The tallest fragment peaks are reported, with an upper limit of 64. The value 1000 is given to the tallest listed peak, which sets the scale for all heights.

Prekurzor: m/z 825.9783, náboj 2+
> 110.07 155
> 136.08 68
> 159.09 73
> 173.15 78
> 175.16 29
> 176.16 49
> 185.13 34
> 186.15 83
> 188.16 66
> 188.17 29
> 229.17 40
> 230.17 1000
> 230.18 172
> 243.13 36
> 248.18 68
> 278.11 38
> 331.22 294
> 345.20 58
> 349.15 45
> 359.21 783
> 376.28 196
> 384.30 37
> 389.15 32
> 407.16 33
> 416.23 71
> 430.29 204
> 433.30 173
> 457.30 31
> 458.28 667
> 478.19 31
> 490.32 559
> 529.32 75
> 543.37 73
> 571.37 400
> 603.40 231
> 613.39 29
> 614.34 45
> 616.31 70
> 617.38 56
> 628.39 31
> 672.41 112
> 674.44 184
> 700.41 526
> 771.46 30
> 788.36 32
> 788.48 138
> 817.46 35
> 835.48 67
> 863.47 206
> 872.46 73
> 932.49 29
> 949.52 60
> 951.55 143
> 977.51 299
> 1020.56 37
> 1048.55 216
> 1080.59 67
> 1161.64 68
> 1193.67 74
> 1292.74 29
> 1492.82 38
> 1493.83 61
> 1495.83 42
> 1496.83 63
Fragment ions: 376.28 (y1 +K(tmt)) | 433.30 (y2 +G) | 490.32 (y3 +G) | 603.40 (y4 +I) | 674.44 (y5 +A) | 788.48 (y6 +N) | 951.55 (y7 +Y) | 1080.59 (y8 +E) | 1193.67 (y9 +L) | 1292.74 (y10 +V) | 359.21 (b1 +(tmt)-E) | 458.28 (b2 +V) | 571.37 (b3 +L) | 700.41 (b4 +E) | 863.47 (b5 +Y) | 977.51 (b6 +N) | 1048.55 (b7 +A) | 1161.64 (b8 +I) | 771.46 (y6-17) | 331.22 (a1) | 430.29 (a2) | 543.37 (a3) | 672.41 (a4) | 835.48 (a5) | 949.52 (a6) | 1020.56 (a7) | 817.46 (p-17(2+)) | 185.13 (AI internal) | 243.13 (LE internal) | 278.11 (YN internal) | 349.15 (YNA internal) | 389.15 (EYN-18 internal) | 407.16 (EYN internal) | 478.19 (EYNA internal) | 136.08 (imm Y) | 230.17 (tag ion)
What it could be:
1. (tmt)-EVLEYNAIGGK(tmt) - near certain
PTMs: a TMT 6/10/11-plex tag on the N-terminus and a TMT 6/10/11-plex tag on K11; Elemental formula: C69[13C]8H125N15[15N]2O22; Precursor mass error: +1.6 ppm; Protein: Farnesyl pyrophosphate synthase (FDPS, P14324); Location: 113-123; Species: Homo sapiens; Precursor neutral mass: 1649.942 Da

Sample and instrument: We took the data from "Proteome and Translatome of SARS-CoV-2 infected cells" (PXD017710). The biological source of the sample is Homo sapiens. Human cells were infected with SARS-CoV-2 and their proteome and translatome were profiled at 2, 6, 10 and 24 hours after infection. Samples were multiplexed with TMT labelling, with a bridge channel of control sample, and the pooled multiplex was fractionated by high-pH reversed-phase chromatography. The proteins were cleaved with trypsin. Tandem mass spectra were obtained on Q Exactive HF by means of HCD fragmentation.